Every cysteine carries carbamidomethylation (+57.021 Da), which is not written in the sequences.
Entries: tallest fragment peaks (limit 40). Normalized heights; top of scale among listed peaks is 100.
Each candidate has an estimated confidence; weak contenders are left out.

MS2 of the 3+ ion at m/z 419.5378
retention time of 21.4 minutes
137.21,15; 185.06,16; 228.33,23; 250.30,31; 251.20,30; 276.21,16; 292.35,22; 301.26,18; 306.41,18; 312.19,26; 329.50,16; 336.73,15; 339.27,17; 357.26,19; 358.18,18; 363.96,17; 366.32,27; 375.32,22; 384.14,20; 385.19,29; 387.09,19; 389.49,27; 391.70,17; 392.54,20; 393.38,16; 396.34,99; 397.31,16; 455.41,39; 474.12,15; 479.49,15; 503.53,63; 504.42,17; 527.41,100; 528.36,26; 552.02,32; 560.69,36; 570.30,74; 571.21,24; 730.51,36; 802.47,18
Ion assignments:
137.21 → y(1)-H2O
228.33 → y(3)++
292.35 → y(2)
396.34 → b(3)-H2O
397.31 → b(3)-H2O M+1
455.41 → y(3)
527.41 → b(4)
528.36 → b(4) M+1
552.02 → b(8)++
560.69 → y(8)++
570.30 → y(4)
571.21 → y(4) M+1
730.51 → y(5)
802.47 → b(6)
Likeliest peptide: HLYICDYHK[Label:13C(6)15N(2)] 0.99
Chemical formula: C51[13C]6H81N13[15N]2O15S
Theoretical neutral mass: 1255.5899 Da
Intensity explained: 50%
Taxon: Mus musculus
Precursor neutral mass: 1255.592 Da
Residues the ladder does not order: L2-I4

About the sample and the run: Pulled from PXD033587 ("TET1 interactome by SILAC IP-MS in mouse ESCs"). The sample derives from Mus musculus. Experimental condition: material: embryonic stem cells; silac mix: empty vector IP (light) vs Tet1 FLAG IP (heavy). Protein digestion was performed with trypsin. How were the spectra acquired? On LTQ Orbitrap Velos, using CID. Expect fragment mass errors of up to 0.5 m/z.